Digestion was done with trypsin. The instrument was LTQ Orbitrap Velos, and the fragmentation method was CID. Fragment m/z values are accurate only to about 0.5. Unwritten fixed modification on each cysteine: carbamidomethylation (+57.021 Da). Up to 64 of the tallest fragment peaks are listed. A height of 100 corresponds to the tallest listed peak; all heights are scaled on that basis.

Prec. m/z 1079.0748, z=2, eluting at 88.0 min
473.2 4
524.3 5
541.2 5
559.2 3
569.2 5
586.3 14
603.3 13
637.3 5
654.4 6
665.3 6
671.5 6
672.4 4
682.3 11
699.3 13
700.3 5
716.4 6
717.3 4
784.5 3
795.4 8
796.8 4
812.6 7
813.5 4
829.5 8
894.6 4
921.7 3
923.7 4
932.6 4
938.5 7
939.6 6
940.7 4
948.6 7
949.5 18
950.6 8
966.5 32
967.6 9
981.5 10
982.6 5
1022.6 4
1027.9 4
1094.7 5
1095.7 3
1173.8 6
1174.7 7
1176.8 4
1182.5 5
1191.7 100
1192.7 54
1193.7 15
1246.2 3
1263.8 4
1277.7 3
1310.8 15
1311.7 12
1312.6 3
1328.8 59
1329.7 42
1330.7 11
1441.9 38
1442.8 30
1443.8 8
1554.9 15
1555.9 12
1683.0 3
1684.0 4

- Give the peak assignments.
  y8 at 894.6 | y9 +S at 981.5 | y10 +L at 1094.7 | y11 +P at 1191.7 | y12 +H at 1328.8 | y13 +I at 1441.9 | y14 +I at 1554.9 | b5 at 603.3 | b6 +I at 716.4 | b7 +I at 829.5 | b8 +H at 966.5 | b10 +PL at 1176.8 | b11 +S at 1263.8 | b15 at 1683.0 | y11-H2O at 1173.8 | y11-NH3 at 1174.7 | y12-H2O at 1310.8 | b4-NH3 at 473.2 | b5-NH3 at 586.3 | b6-NH3 at 699.3 | b7-NH3 at 812.6 | b8-NH3 at 949.5 | a8 at 938.5 | b6-NH3 isotope at 700.3 | b6 isotope at 717.3 | b7-NH3 isotope at 813.5 | b8-NH3 isotope at 950.6 | b8 isotope at 967.6 | y9 isotope at 982.6 | y10 isotope at 1095.7 | y11 isotope at 1192.7 | y12 isotope at 1329.7 | y13 isotope at 1442.8 | y14 isotope at 1555.9 | b15 isotope at 1684.0

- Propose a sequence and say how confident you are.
  NFNNLIIHPLSNFSAQSIK - very high, 99%